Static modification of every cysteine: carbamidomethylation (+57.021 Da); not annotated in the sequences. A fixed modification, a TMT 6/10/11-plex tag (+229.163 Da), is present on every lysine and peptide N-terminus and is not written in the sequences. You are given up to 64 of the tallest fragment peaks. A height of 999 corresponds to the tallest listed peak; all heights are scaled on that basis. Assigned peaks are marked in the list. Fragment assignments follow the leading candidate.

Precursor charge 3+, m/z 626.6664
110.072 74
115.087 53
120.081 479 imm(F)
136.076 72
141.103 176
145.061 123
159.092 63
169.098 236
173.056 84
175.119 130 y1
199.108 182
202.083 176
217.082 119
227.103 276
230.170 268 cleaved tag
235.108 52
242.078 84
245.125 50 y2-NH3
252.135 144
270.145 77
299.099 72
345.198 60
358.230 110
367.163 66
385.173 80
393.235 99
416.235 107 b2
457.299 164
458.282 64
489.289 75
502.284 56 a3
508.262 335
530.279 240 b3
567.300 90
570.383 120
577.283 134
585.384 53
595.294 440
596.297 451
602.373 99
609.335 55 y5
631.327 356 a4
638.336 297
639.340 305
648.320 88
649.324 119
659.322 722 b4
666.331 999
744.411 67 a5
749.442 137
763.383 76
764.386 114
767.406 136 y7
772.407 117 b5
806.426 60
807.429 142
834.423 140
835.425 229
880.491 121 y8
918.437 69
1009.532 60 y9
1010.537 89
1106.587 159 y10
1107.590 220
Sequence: GENEIPELSASFLSR [99%]
Precursor mass error: +2.1 ppm | Explained intensity: 29% | Bond coverage: 9 of 14

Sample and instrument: Taxon: Drosophila melanogaster. Recorded for this sample: extract: iPOND streptavidin pull-down of EdU-labelled nascent chromatin; multiplexed conditions: EdU pulse and thymidine chase replicates. The peptides result from digestion with trypsin. The fragmentation method was HCD.